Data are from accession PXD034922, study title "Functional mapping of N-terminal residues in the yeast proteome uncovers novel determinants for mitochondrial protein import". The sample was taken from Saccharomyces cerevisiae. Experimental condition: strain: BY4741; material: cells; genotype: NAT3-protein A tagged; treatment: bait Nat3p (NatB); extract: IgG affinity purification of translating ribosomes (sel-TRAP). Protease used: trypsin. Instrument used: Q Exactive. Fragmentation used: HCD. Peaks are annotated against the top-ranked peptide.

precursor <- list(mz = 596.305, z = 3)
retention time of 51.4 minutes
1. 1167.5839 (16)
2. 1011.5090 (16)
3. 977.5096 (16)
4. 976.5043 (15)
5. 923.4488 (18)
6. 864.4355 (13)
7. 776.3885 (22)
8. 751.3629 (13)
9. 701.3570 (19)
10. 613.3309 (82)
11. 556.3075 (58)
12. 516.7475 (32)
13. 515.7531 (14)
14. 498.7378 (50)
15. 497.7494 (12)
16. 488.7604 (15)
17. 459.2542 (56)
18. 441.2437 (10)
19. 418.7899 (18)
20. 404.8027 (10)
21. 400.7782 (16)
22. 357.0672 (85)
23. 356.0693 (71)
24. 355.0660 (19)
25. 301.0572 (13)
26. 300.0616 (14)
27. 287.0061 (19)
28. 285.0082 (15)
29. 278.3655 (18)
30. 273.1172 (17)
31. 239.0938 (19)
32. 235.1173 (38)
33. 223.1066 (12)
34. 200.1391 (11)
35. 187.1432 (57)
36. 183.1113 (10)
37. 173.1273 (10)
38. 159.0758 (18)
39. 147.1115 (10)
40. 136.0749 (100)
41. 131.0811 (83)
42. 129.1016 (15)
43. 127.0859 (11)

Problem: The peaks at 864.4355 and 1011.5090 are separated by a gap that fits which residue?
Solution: A difference of 147.0735 is observed; it matches phenylalanine (F), residue mass 147.0684.

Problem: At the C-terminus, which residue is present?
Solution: Lysine (K).

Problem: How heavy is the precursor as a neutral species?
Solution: 1785.893 Da; that is (m/z − 1.00728) times 3.

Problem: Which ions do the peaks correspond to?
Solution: y1 147.1115, y5 459.2542, y6 556.3075, y7 613.3309, y8 776.3885, y9 923.4488, y11 1167.5839, y13++ 701.3570, b2 159.0758, b3 273.1172, b7 751.3629, b8 864.4355, b9 1011.5090, y1-H2O 129.1016, y5-H2O 441.2437, b9-NH3++ 497.7494, a2 131.0811, internal-PH 235.1173, imm Y 136.0749

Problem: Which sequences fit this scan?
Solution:
- SANLPHMLFYGPPGTGK | very strong

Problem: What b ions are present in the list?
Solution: b2, b3, b7, b8 and b9.

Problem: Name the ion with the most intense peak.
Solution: The peak at m/z 136.0749 is the ion imm Y, which here means the immonium ion of tyrosine.

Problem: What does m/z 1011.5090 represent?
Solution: Assignment for m/z 1011.5090: b9, i.e. the first 9 residues (SANLPHMLF), charge 1+.